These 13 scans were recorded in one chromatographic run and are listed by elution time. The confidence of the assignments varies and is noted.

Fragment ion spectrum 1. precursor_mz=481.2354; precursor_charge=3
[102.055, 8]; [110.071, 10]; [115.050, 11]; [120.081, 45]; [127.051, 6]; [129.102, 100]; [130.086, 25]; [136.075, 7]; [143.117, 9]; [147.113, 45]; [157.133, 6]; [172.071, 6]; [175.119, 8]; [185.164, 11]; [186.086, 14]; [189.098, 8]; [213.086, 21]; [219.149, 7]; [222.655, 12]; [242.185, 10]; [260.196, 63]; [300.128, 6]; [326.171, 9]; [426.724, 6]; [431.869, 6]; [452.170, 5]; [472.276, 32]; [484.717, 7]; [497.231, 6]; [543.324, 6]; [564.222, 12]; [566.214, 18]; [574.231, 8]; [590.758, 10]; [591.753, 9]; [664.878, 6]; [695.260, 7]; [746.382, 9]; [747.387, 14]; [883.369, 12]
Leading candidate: GGGQLEEFKPDIK with an aluminium ion in place of three protons (+23.958 Da); the site is not settled, 90%
Assigned peaks:
[102.055, 8] Imm-E; [110.071, 10] ?; [115.050, 11] b2; [120.081, 45] Imm-F; [127.051, 6] ?; [129.102, 100] y1-18; [130.086, 25] y1-17; [136.075, 7] ?; [143.117, 9] ?; [147.113, 45] y1; [157.133, 6] ?; [172.071, 6] b3; [175.119, 8] ?; [185.164, 11] ?; [186.086, 14] internal GQ; [189.098, 8] ?; [213.086, 21] internal PD; [219.149, 7] ?; [222.655, 12] ?; [242.185, 10] y2-18; [260.196, 63] y2; [300.128, 6] b4; [326.171, 9] internal PDI; [426.724, 6] ?; [431.869, 6] ?; [452.170, 5] internal GQLE[Cation:Al]; [472.276, 32] y4; [484.717, 7] ?; [497.231, 6] ?; [543.324, 6] ?; [564.222, 12] ?; [566.214, 18] b6; [574.231, 8] ?; [590.758, 10] ?; [591.753, 9] b11(2+); [664.878, 6] ?; [695.260, 7] b7; [746.382, 9] ?; [747.387, 14] ?; [883.369, 12] ?

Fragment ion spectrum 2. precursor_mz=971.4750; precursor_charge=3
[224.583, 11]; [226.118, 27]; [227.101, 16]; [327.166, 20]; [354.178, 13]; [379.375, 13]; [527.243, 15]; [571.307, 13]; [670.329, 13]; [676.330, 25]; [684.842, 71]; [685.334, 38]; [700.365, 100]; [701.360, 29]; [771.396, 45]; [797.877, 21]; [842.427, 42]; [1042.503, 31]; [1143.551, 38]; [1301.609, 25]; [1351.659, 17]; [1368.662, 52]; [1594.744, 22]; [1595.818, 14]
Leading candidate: IVDSGVQQQTNM[Oxidation]PEPQTAEAAPQQAEK as its M+1 isotope, 80% or IVDSGVQQQTN[Deamidated]M[Oxidation]PEPQTAEAAPQQAEK, 5%
The 1 Da shift has two readings: isotope or deamidation.
Assigned peaks, assuming the first:
[224.583, 11] ?; [226.118, 27] internal PQ; [227.101, 16] internal PE; [327.166, 20] ?; [354.178, 13] ?; [379.375, 13] ?; [527.243, 15] internal PQTAE; [571.307, 13] b6; [670.329, 13] ?; [676.330, 25] y13-17(2+); [684.842, 71] y13(2+); [685.334, 38] ?; [700.365, 100] y6; [701.360, 29] ?; [771.396, 45] y7; [797.877, 21] y15(2+); [842.427, 42] y8; [1042.503, 31] y10; [1143.551, 38] y11; [1301.609, 25] ?; [1351.659, 17] y13-17; [1368.662, 52] y13; [1594.744, 22] y15; [1595.818, 14] ?

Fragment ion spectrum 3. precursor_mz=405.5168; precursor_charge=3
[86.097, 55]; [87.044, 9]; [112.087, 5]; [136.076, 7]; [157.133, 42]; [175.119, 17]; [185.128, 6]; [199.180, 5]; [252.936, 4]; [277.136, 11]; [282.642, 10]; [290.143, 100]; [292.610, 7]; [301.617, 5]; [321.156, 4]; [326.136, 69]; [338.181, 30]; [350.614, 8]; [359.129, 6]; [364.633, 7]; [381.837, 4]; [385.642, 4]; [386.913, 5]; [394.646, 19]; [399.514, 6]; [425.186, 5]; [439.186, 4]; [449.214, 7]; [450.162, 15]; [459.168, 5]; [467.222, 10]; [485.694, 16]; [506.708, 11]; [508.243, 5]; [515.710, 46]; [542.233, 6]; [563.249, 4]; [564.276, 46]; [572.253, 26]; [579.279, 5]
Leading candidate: ALLEADPEYR plus a calcium ion in place of two protons (+37.947 Da), site not determined, 90%
Assigned peaks:
[86.097, 55] Imm-L/I; [87.044, 9] ?; [112.087, 5] Imm-R-17; [136.076, 7] Imm-Y; [157.133, 42] a2; [175.119, 17] y1; [185.128, 6] b2; [199.180, 5] ?; [252.936, 4] ?; [277.136, 11] ?; [282.642, 10] y4(2+); [290.143, 100] ?; [292.610, 7] ?; [301.617, 5] ?; [321.156, 4] y2-17; [326.136, 69] ?; [338.181, 30] y2; [350.614, 8] y5-17(2+); [359.129, 6] y5(2+); [364.633, 7] ?; [381.837, 4] y9(3+); [385.642, 4] y6-18(2+); [386.913, 5] ?; [394.646, 19] y6(2+); [399.514, 6] parent-18(3+); [425.186, 5] ?; [439.186, 4] ?; [449.214, 7] y3-18; [450.162, 15] y7-18(2+); [459.168, 5] y7(2+); [467.222, 10] y3; [485.694, 16] ?; [506.708, 11] y8-18(2+); [508.243, 5] ?; [515.710, 46] y8(2+); [542.233, 6] ?; [563.249, 4] y9-18(2+); [564.276, 46] y4; [572.253, 26] y9(2+); [579.279, 5] ?

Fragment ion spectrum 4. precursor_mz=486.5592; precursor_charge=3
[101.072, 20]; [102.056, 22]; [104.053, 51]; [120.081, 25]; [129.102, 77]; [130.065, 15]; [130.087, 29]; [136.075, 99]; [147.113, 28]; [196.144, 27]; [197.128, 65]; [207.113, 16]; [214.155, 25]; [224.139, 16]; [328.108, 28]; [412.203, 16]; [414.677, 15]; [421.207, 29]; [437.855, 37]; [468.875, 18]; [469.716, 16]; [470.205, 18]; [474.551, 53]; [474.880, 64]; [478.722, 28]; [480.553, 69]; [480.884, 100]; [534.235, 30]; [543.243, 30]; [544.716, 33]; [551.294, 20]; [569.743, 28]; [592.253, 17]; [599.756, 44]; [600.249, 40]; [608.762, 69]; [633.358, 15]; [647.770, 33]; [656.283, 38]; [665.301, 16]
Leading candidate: QLMEDAVSSALQK and a calcium ion in place of two protons (+37.947 Da), position not fixed by the fragments, 90%
Assigned peaks:
[101.072, 20] a1; [102.056, 22] Imm-E; [104.053, 51] Imm-M; [120.081, 25] ?; [129.102, 77] y1-18; [130.065, 15] ?; [130.087, 29] y1-17; [136.075, 99] ?; [147.113, 28] y1; [196.144, 27] ?; [197.128, 65] ?; [207.113, 16] ?; [214.155, 25] a2; [224.139, 16] b2-18; [328.108, 28] ?; [412.203, 16] ?; [414.677, 15] ?; [421.207, 29] ?; [437.855, 37] ?; [468.875, 18] ?; [469.716, 16] y9-18(2+); [470.205, 18] y9-17(2+); [474.551, 53] ?; [474.880, 64] ?; [478.722, 28] y9(2+); [480.553, 69] parent-18(3+); [480.884, 100] parent-17(3+); [534.235, 30] y10-18(2+); [543.243, 30] y10(2+); [544.716, 33] ?; [551.294, 20] ?; [569.743, 28] ?; [592.253, 17] ?; [599.756, 44] y11-18(2+); [600.249, 40] y11-17(2+); [608.762, 69] y11(2+); [633.358, 15] y6; [647.770, 33] ?; [656.283, 38] ?; [665.301, 16] y12(2+)

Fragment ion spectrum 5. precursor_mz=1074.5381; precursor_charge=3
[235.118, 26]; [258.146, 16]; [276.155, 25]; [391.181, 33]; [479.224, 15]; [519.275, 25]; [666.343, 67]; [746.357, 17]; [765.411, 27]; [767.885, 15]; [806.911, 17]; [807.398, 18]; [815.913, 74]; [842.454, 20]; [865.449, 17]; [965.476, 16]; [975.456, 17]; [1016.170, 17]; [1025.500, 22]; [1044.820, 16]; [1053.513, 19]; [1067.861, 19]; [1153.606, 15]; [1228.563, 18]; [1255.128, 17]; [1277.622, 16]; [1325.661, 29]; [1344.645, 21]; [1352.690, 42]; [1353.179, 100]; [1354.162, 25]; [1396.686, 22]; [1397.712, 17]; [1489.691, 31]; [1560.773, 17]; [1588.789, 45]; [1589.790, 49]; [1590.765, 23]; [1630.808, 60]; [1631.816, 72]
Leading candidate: WGQKSGLVM[Oxidation]LLPHGYEGQGPEHSSGRIER, 30%
Assigned peaks:
[235.118, 26] ?; [258.146, 16] ?; [276.155, 25] ?; [391.181, 33] ?; [479.224, 15] ?; [519.275, 25] ?; [666.343, 67] ?; [746.357, 17] ?; [765.411, 27] ?; [767.885, 15] ?; [806.911, 17] ?; [807.398, 18] ?; [815.913, 74] ?; [842.454, 20] b15(2+); [865.449, 17] ?; [965.476, 16] ?; [975.456, 17] ?; [1016.170, 17] ?; [1025.500, 22] ?; [1044.820, 16] ?; [1053.513, 19] y19(2+); [1067.861, 19] ?; [1153.606, 15] ?; [1228.563, 18] ?; [1255.128, 17] ?; [1277.622, 16] ?; [1325.661, 29] ?; [1344.645, 21] ?; [1352.690, 42] y12; [1353.179, 100] y25-17(2+); [1354.162, 25] ?; [1396.686, 22] ?; [1397.712, 17] ?; [1489.691, 31] ?; [1560.773, 17] ?; [1588.789, 45] ?; [1589.790, 49] ?; [1590.765, 23] ?; [1630.808, 60] ?; [1631.816, 72] ?

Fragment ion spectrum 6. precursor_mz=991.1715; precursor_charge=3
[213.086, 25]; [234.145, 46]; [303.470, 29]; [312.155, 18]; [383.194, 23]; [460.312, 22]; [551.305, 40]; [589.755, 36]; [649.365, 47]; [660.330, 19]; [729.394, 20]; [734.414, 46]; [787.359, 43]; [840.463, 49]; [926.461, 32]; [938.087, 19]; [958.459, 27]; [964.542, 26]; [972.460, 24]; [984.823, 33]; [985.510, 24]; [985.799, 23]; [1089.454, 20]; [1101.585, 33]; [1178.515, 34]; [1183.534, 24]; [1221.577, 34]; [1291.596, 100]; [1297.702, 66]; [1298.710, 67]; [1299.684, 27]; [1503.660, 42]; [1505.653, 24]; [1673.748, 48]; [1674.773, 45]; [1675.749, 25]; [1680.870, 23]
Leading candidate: EAAEQSYRNEIPDVAPVHTFQQLLSK as its M+1 isotope, 90%
Modified residues: none; Matched intensity: 67%; Backbone bonds with an ion: 8 of 25; Order not fixed by the main ion series: E1-E10, P12-D13, V14-A15, P16-V17, T19-Q22, S25-K26
Assigned peaks:
[213.086, 25] internal PD; [234.145, 46] y2; [303.470, 29] ?; [312.155, 18] internal PDV; [383.194, 23] internal PDVA; [460.312, 22] y4; [551.305, 40] y9(2+); [589.755, 36] b10(2+); [649.365, 47] y11(2+); [660.330, 19] ?; [729.394, 20] ?; [734.414, 46] y13(2+); [787.359, 43] ?; [840.463, 49] y15(2+); [926.461, 32] b17-18(2+); [938.087, 19] ?; [958.459, 27] ?; [964.542, 26] y8; [972.460, 24] ?; [984.823, 33] parent-18(3+); [985.510, 24] ?; [985.799, 23] ?; [1089.454, 20] ?; [1101.585, 33] y9; [1178.515, 34] b10; [1183.534, 24] b21-17(2+); [1221.577, 34] ?; [1291.596, 100] b11; [1297.702, 66] y11; [1298.710, 67] y11 iso1; [1299.684, 27] ?; [1503.660, 42] b13; [1505.653, 24] ?; [1673.748, 48] b15; [1674.773, 45] ?; [1675.749, 25] ?; [1680.870, 23] ?

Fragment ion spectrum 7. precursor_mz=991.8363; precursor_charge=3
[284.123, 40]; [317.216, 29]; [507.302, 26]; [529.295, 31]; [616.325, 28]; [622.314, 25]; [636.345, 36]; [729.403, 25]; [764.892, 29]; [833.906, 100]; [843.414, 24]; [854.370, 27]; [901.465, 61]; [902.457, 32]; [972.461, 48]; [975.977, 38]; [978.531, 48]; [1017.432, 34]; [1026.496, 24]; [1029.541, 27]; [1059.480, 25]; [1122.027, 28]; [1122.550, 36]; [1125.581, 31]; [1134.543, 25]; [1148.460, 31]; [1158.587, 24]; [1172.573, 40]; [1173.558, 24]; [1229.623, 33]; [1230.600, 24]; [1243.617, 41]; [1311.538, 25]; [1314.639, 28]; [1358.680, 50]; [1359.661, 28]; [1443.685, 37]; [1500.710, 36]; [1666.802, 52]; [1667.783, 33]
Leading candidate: TDRDELLESLAAEGIEAEKGDLSPDAVK as its M+2 isotope, 99%
Modified residues: none; Matched intensity: 51%; Backbone bonds with an ion: 17 of 27; Order not fixed by the main ion series: T1-L7, G20-D21, P24-D25, A26-K28
Assigned peaks:
[284.123, 40] internal PDA; [317.216, 29] y3; [507.302, 26] ?; [529.295, 31] y5; [616.325, 28] y6; [622.314, 25] b11(2+); [636.345, 36] ?; [729.403, 25] y7; [764.892, 29] y15(2+); [833.906, 100] ?; [843.414, 24] b7; [854.370, 27] ?; [901.465, 61] y9; [902.457, 32] ?; [972.461, 48] b8; [975.977, 38] ?; [978.531, 48] ?; [1017.432, 34] ?; [1026.496, 24] ?; [1029.541, 27] y10; [1059.480, 25] b9; [1122.027, 28] b21(2+); [1122.550, 36] ?; [1125.581, 31] ?; [1134.543, 25] ?; [1148.460, 31] ?; [1158.587, 24] y11; [1172.573, 40] b10; [1173.558, 24] ?; [1229.623, 33] y12; [1230.600, 24] ?; [1243.617, 41] b11; [1311.538, 25] ?; [1314.639, 28] b12; [1358.680, 50] y13; [1359.661, 28] ?; [1443.685, 37] b13; [1500.710, 36] b14; [1666.802, 52] ?; [1667.783, 33] ?

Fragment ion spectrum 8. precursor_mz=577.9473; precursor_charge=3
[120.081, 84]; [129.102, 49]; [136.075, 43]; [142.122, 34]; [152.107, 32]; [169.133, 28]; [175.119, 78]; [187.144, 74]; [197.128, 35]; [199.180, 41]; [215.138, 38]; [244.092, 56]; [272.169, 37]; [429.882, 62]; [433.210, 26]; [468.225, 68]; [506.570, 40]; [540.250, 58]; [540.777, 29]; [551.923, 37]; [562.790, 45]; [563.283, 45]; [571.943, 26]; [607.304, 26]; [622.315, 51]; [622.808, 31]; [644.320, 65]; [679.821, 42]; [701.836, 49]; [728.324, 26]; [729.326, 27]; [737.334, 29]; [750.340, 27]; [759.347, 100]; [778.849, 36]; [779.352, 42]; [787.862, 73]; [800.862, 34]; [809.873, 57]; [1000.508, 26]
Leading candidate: no peptide assigned

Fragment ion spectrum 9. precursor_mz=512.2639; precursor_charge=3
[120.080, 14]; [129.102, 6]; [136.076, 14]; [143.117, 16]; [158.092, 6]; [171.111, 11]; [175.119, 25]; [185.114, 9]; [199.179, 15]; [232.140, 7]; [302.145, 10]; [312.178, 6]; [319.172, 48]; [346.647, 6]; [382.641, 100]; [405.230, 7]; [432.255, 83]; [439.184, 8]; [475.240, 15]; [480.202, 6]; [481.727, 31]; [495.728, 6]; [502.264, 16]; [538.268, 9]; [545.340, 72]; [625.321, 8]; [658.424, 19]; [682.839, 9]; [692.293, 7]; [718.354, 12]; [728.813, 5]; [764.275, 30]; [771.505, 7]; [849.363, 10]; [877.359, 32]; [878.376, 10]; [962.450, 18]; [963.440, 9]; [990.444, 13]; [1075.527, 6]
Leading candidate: VADLDPDLIIISGR, carrying a calcium ion in place of two protons (+37.947 Da) at an undetermined site, 90%
Assigned peaks:
[120.080, 14] ?; [129.102, 6] ?; [136.076, 14] ?; [143.117, 16] a2; [158.092, 6] y1-17; [171.111, 11] b2; [175.119, 25] y1; [185.114, 9] ?; [199.179, 15] ?; [232.140, 7] y2; [302.145, 10] y3-17; [312.178, 6] ?; [319.172, 48] y3; [346.647, 6] ?; [382.641, 100] ?; [405.230, 7] ?; [432.255, 83] y4; [439.184, 8] ?; [475.240, 15] ?; [480.202, 6] ?; [481.727, 31] ?; [495.728, 6] ?; [502.264, 16] y9-18(2+); [538.268, 9] ?; [545.340, 72] y5; [625.321, 8] y11(2+); [658.424, 19] y6; [682.839, 9] y12(2+); [692.293, 7] ?; [718.354, 12] y13(2+); [728.813, 5] ?; [764.275, 30] b7; [771.505, 7] y7; [849.363, 10] a8; [877.359, 32] b8; [878.376, 10] ?; [962.450, 18] a9; [963.440, 9] ?; [990.444, 13] b9; [1075.527, 6] ?

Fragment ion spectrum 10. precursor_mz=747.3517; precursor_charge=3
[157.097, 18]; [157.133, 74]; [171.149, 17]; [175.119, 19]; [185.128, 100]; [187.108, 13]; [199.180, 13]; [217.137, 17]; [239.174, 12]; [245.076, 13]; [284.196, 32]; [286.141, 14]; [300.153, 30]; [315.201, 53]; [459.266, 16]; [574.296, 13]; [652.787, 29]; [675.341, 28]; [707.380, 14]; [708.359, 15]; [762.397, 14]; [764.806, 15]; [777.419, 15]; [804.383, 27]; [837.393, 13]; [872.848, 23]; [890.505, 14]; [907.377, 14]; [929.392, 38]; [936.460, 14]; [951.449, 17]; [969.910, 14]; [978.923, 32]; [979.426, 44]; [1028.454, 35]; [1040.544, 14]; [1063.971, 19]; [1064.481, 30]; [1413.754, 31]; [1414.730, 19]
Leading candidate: IAVVLTDYFEDVEYTEPAK + a potassium ion in place of a proton (+37.956 Da) (site open), 90%
Assigned peaks:
[157.097, 18] ?; [157.133, 74] a2; [171.149, 17] ?; [175.119, 19] ?; [185.128, 100] b2; [187.108, 13] ?; [199.180, 13] ?; [217.137, 17] ?; [239.174, 12] ?; [245.076, 13] ?; [284.196, 32] b3; [286.141, 14] ?; [300.153, 30] ?; [315.201, 53] y3; [459.266, 16] ?; [574.296, 13] ?; [652.787, 29] ?; [675.341, 28] ?; [707.380, 14] ?; [708.359, 15] y6; [762.397, 14] ?; [764.806, 15] y12(2+); [777.419, 15] ?; [804.383, 27] ?; [837.393, 13] y7; [872.848, 23] y14(2+); [890.505, 14] ?; [907.377, 14] ?; [929.392, 38] y15(2+); [936.460, 14] y8; [951.449, 17] ?; [969.910, 14] y16-18(2+); [978.923, 32] y16(2+); [979.426, 44] y16(2+) iso1; [1028.454, 35] y17(2+); [1040.544, 14] ?; [1063.971, 19] y18(2+); [1064.481, 30] y18(2+) iso1; [1413.754, 31] ?; [1414.730, 19] ?

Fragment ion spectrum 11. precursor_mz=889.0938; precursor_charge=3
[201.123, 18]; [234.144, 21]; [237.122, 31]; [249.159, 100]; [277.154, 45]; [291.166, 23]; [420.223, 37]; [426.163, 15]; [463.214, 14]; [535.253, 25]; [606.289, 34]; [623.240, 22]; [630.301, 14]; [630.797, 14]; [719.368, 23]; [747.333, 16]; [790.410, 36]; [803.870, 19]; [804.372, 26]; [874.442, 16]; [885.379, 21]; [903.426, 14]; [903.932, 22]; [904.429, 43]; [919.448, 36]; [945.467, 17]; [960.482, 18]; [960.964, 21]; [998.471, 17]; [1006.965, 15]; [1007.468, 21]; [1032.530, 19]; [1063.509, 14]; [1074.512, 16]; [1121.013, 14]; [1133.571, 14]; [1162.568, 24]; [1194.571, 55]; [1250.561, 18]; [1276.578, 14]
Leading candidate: IYFDLAM[Oxidation]NRDFETLEALADWSK as its M+1 isotope, 99%
Modified residues: oxidation on M7; Matched intensity: 57%; Backbone bonds with an ion: 13 of 21; Order not fixed by the main ion series: I1-Y2, A6-E12, S21-K22
Assigned peaks:
[201.123, 18] ?; [234.144, 21] y2; [237.122, 31] ?; [249.159, 100] a2; [277.154, 45] b2; [291.166, 23] ?; [420.223, 37] y3; [426.163, 15] internal YFD; [463.214, 14] ?; [535.253, 25] y4; [606.289, 34] y5; [623.240, 22] ?; [630.301, 14] ?; [630.797, 14] ?; [719.368, 23] y6; [747.333, 16] ?; [790.410, 36] y7; [803.870, 19] ?; [804.372, 26] ?; [874.442, 16] ?; [885.379, 21] ?; [903.426, 14] ?; [903.932, 22] ?; [904.429, 43] ?; [919.448, 36] y8; [945.467, 17] ?; [960.482, 18] ?; [960.964, 21] ?; [998.471, 17] y17-17(2+); [1006.965, 15] y17(2+); [1007.468, 21] y17(2+) iso1; [1032.530, 19] y9; [1063.509, 14] y18(2+); [1074.512, 16] ?; [1121.013, 14] y19(2+); [1133.571, 14] y10; [1162.568, 24] ?; [1194.571, 55] y20(2+); [1250.561, 18] b21-18(2+); [1276.578, 14] ?

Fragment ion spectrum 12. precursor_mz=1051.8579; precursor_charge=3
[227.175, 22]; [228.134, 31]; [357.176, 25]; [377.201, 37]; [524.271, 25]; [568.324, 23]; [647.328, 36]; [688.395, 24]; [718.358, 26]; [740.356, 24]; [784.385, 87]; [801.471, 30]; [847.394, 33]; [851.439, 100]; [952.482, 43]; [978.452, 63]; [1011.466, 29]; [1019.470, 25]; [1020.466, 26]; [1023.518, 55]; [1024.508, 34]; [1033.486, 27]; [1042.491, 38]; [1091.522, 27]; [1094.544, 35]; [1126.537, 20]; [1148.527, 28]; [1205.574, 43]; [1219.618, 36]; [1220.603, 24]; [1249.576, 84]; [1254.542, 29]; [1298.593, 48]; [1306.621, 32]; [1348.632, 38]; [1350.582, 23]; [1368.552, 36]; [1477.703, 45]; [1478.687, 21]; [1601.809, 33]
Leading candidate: TKIVC[Carbamidomethyl]TIGPASESIEM[Oxidation]LTNLMEAGMNVAR as its M+1 isotope, 90%
Modified residues: carbamidomethylation on C5 and oxidation on M16; Matched intensity: 18%; Backbone bonds with an ion: 7 of 28; Order not fixed by the main ion series: T1-L17, G24-R29
Assigned peaks:
[227.175, 22] ?; [228.134, 31] ?; [357.176, 25] ?; [377.201, 37] ?; [524.271, 25] ?; [568.324, 23] ?; [647.328, 36] y6; [688.395, 24] ?; [718.358, 26] y7; [740.356, 24] ?; [784.385, 87] ?; [801.471, 30] ?; [847.394, 33] y8; [851.439, 100] ?; [952.482, 43] ?; [978.452, 63] y9; [1011.466, 29] ?; [1019.470, 25] ?; [1020.466, 26] ?; [1023.518, 55] ?; [1024.508, 34] ?; [1033.486, 27] ?; [1042.491, 38] ?; [1091.522, 27] y10; [1094.544, 35] ?; [1126.537, 20] ?; [1148.527, 28] ?; [1205.574, 43] y11; [1219.618, 36] ?; [1220.603, 24] ?; [1249.576, 84] ?; [1254.542, 29] ?; [1298.593, 48] ?; [1306.621, 32] y12; [1348.632, 38] ?; [1350.582, 23] ?; [1368.552, 36] ?; [1477.703, 45] ?; [1478.687, 21] ?; [1601.809, 33] ?

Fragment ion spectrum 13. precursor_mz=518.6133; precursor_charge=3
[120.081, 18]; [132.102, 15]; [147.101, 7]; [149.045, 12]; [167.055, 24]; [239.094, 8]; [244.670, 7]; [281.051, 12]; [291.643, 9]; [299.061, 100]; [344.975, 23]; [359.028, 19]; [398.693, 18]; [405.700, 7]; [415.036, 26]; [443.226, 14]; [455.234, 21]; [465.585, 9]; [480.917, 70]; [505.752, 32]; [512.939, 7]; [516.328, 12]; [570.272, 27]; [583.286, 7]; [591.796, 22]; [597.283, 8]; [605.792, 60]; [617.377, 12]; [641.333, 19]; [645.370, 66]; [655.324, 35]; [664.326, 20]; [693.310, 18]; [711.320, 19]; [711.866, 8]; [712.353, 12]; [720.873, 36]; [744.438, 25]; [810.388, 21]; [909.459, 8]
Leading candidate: FRLVEVVEEAVII + a calcium ion in place of two protons (+37.947 Da) (site open), 90%
Assigned peaks:
[120.081, 18] Imm-F; [132.102, 15] y1; [147.101, 7] ?; [149.045, 12] ?; [167.055, 24] ?; [239.094, 8] ?; [244.670, 7] ?; [281.051, 12] ?; [291.643, 9] ?; [299.061, 100] ?; [344.975, 23] ?; [359.028, 19] ?; [398.693, 18] ?; [405.700, 7] ?; [415.036, 26] ?; [443.226, 14] ?; [455.234, 21] ?; [465.585, 9] ?; [480.917, 70] ?; [505.752, 32] ?; [512.939, 7] parent-17(3+); [516.328, 12] b4; [570.272, 27] b9(2+); [583.286, 7] ?; [591.796, 22] ?; [597.283, 8] b10-17(2+); [605.792, 60] b10(2+); [617.377, 12] a5; [641.333, 19] ?; [645.370, 66] b5; [655.324, 35] b11(2+); [664.326, 20] ?; [693.310, 18] y6-18; [711.320, 19] y6; [711.866, 8] b12(2+); [712.353, 12] ?; [720.873, 36] ?; [744.438, 25] b6; [810.388, 21] y7; [909.459, 8] y8

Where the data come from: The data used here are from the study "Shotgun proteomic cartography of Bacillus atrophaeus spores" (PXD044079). Sampled organism(s): Bacillus atrophaeus ATCC 9372. The sample: strain: ATCC 9372; material: spores; extract: SDS-PAGE single band, trypsin digest. Proteins were subjected to digestion with trypsin. What were the spectra measured on? Q Exactive HF.